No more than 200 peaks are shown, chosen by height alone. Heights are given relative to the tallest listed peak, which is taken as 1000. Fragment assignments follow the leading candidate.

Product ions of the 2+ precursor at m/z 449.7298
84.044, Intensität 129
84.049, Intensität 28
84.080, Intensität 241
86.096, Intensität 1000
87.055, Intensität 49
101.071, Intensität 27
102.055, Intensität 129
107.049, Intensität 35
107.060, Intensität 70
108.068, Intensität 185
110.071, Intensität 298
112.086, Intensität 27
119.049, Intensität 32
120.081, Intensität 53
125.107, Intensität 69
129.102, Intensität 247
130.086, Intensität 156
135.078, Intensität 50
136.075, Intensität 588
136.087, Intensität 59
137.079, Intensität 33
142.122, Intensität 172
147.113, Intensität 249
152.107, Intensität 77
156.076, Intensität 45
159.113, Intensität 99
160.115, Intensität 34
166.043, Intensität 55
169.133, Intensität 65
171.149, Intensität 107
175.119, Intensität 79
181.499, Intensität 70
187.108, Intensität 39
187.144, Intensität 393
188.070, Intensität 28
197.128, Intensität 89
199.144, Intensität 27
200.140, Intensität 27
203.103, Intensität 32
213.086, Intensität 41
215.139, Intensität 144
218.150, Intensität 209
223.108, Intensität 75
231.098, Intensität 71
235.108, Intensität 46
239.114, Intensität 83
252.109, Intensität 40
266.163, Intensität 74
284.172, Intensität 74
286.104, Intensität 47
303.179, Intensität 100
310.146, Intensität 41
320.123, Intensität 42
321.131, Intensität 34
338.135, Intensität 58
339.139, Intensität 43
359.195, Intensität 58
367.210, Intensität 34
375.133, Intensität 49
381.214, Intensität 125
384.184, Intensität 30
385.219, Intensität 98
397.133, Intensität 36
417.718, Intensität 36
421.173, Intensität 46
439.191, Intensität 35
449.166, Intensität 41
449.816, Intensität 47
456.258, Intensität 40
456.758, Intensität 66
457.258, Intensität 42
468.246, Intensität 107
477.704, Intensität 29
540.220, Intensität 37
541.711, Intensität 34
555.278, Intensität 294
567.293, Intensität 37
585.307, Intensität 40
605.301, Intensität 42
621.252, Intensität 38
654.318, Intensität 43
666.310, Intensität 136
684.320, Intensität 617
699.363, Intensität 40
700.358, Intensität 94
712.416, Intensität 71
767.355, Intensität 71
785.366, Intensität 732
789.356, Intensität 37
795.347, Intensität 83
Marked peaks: 147.113 -> y1+, 218.150 -> y2+, 381.214 -> y3+, 468.246 -> y4+, 555.278 -> y5+, 684.320 -> y6+, 785.366 -> y7+, 215.139 -> b2+, 129.102 -> y1-H2O+, 130.086 -> y1-NH3+, 200.140 -> y2-H2O+, 666.310 -> y6-H2O+, 767.355 -> y7-H2O+, 384.184 -> y7-H2O++, 197.128 -> b2-H2O+, 187.144 -> a2+, 203.103 -> int TE-CO, 213.086 -> int TE-H2O, 231.098 -> int TE, 235.108 -> int YA, 320.123 -> int SSY-H2O, 338.135 -> int SSY, 84.044 -> imm(E-H2O), 84.080 -> imm(K-NH3), 86.096 -> imm(L/I), 102.055 -> imm(E), 136.075 -> imm(Y), 137.079 -> imm(Y) M+1
First choice: LTESSYAK
Certainty: 99%
PTMs: none
Intensity explained: 62%
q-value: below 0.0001
From protein: Glucose-6-phosphate 1-dehydrogenase (TGME49_278830, A0A125YW58)
Residues: 97-104
Species: Toxoplasma gondii
Order not fixed by the main ion series: none

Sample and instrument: Material from Toxoplasma gondii ME49 was analysed. Experimental condition: strain: ME49; extract: in-gel tryptic digest. The proteins had been digested by trypsin. Spectra were acquired on Orbitrap Eclipse.